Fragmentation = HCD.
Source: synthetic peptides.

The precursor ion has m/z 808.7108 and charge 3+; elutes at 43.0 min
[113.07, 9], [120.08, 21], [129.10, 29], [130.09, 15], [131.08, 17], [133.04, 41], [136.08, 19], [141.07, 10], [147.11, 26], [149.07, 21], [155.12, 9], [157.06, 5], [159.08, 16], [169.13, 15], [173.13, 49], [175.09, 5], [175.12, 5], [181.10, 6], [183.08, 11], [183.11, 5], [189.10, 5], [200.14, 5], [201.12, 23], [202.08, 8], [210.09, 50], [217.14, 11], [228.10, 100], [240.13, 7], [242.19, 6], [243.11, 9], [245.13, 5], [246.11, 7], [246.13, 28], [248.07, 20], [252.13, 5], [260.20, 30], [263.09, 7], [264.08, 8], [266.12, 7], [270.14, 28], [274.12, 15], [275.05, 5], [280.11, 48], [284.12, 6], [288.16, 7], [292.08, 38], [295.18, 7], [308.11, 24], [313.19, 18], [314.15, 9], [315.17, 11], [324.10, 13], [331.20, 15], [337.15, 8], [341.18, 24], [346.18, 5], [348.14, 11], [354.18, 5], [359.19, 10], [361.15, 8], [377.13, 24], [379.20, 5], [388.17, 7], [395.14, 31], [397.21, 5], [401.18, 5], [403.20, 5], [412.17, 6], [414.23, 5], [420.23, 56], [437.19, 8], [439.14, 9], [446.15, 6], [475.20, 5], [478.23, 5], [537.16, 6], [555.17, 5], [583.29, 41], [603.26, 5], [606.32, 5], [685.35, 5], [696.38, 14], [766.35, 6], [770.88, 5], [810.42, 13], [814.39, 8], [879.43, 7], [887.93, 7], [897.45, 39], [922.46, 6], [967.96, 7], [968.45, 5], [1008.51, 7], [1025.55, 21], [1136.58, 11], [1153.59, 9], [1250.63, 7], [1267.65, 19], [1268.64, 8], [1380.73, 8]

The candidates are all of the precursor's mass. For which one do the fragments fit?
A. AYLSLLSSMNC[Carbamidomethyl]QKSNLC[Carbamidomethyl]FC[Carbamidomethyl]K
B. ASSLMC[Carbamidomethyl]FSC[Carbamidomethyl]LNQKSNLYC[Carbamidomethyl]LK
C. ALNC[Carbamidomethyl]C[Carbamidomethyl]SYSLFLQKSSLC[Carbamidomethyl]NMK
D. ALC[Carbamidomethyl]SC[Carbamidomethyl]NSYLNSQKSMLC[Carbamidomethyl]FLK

Answer: B
Ion types: b and y; matched: 1 for A, 18 for B, 1 for C and 2 for D.

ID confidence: 99%
Assignments:
120.08,imm(F)
129.10,y1-H2O
130.09,y1-NH3
131.08,a2
133.04,imm(C(cam))
136.08,imm(Y)
141.07,b2-H2O
147.11,y1
159.08,b2
228.10,b3-H2O
242.19,y2-H2O
246.11,b3
260.20,y2
270.14,SSL-H2O internal
288.16,SSL internal
315.17,SNL internal
331.20,a4
341.18,b4-H2O
359.19,b4
361.15,SC[Carbamidomethyl]L internal
377.13,C[Carbamidomethyl]FS-H2O internal
388.17,C[Carbamidomethyl]LN internal
395.14,C[Carbamidomethyl]FS internal
403.20,y3-NH3
420.23,y3
437.19,LYC[Carbamidomethyl] internal
439.14,MC[Carbamidomethyl]F internal
475.20,SC[Carbamidomethyl]LN internal
478.23,SNLY internal
555.17,C[Carbamidomethyl]FSC[Carbamidomethyl] internal
583.29,y4
696.38,y5
770.88,y12++
810.42,y6
814.39,y13++
879.43,y7-H2O
887.93,y14++
897.45,y7
967.96,y15++
1008.51,y8-NH3
1025.55,y8
1136.58,y9-NH3
1153.59,y9
1250.63,y10-NH3
1267.65,y10
1380.73,y11